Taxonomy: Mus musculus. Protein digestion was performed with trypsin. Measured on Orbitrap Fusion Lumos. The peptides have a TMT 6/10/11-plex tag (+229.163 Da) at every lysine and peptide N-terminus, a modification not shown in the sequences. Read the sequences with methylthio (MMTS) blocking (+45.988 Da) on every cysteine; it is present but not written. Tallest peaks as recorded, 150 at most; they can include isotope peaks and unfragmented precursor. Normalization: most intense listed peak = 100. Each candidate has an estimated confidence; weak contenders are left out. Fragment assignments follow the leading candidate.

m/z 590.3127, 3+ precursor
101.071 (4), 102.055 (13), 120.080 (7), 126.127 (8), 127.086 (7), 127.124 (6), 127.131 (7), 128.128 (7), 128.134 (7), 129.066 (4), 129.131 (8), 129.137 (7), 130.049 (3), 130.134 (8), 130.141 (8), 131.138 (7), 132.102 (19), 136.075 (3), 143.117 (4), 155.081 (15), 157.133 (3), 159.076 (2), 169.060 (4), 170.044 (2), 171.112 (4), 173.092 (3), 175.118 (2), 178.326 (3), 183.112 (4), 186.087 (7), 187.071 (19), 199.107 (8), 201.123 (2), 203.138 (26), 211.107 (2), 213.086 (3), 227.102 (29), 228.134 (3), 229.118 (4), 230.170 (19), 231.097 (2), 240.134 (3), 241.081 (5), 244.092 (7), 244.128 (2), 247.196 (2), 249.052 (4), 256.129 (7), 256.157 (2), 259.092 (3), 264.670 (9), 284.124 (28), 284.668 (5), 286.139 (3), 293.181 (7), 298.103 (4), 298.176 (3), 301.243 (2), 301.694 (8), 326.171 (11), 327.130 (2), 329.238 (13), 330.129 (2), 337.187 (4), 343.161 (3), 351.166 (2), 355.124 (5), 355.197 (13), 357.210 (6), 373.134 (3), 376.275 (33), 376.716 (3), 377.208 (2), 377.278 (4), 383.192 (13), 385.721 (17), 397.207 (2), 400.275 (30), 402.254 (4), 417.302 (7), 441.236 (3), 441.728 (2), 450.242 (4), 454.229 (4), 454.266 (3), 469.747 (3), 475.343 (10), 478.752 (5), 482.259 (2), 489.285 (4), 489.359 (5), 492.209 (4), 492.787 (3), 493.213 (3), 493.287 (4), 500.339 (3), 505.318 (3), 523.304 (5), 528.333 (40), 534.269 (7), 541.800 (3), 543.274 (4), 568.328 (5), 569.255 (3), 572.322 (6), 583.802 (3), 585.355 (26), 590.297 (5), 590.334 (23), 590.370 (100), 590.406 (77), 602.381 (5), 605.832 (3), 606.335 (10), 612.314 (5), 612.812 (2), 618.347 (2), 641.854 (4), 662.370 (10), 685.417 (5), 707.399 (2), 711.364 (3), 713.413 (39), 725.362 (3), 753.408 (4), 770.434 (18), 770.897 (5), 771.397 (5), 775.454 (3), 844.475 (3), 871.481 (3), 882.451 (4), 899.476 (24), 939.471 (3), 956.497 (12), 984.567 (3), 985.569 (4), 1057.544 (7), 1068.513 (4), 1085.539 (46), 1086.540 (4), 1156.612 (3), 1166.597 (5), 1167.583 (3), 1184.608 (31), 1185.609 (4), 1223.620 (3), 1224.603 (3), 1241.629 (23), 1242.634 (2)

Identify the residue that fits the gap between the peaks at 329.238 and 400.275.
It works out to 71.037, which fits alanine (A) (residue mass 71.037).

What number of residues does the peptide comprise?
16 residues long.

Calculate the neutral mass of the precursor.
1767.916 Da, obtained as 3 × (m/z − 1.00728).

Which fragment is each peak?
y1 +L at 132.102 | y2 +A at 203.138 | b1 +V at 329.238 | b2 +A at 400.275 | b3 +Q at 528.333 | b4 +G at 585.355 | b5 +Q at 713.413 | b6 +G at 770.434 | b7 +E at 899.476 | b8 +G at 956.497 | b9 +E at 1085.539 | b10 +V at 1184.608 | b11 +G at 1241.629 | b4-NH3 at 568.328 | b6-NH3 at 753.408 | b7-NH3 at 882.451 | b8-NH3 at 939.471 | b9-NH3 at 1068.513 | b10-H2O at 1166.597 | b10-NH3 at 1167.583 | b11-H2O at 1223.620 | b11-NH3 at 1224.603 | a1 at 301.243 | a3 at 500.339 | a5 at 685.417 | a7 at 871.481 | a9 at 1057.544 | a10 at 1156.612 | internal-GP-CO at 127.086 | internal-VA-CO at 143.117 | internal-GP at 155.081 | internal-GE-CO at 159.076 | internal-GE-H2O at 169.060 | internal-VA at 171.112 | internal-QG at 186.087 | internal-GE at 187.071 | internal-PE-CO at 199.107 | internal-EV-CO at 201.123 | internal-EV-H2O at 211.107 | internal-PE at 227.102 | internal-EV at 229.118 | internal-GEG at 244.092 | internal-GPE at 284.124 | internal-GEV at 286.139 | internal-PEV at 326.171 | internal-GEVG at 343.161 | internal-GEGE at 373.134 | internal-EVGP at 383.192 | internal-PEVA at 397.207 | Q immonium at 101.071 | E immonium at 102.055 | tag ion at 230.170 | reporter at 126.127 | reporter at 127.124 | reporter at 127.131 | reporter at 128.128 | reporter at 128.134 | reporter at 129.131 | reporter at 129.137 | reporter at 130.134 | reporter at 130.141 | reporter at 131.138 | b9 isotope at 1086.540 | b10 isotope at 1185.609 | b11 isotope at 1242.634

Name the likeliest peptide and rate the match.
{"VAQGQGEGEVGPEVAL": "99%"}

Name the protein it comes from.
NADH dehydrogenase [ubiquinone] 1 beta subcomplex subunit 7 (Ndufb7, Q9CR61), residues 122 to 137.

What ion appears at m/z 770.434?
For m/z 770.434, the assignment is b6: the first 6 residues (VAQGQG), charge 1+.

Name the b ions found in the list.
b1, b2, b3, b4, b5, b6, b7, b8, b9, b10 and b11.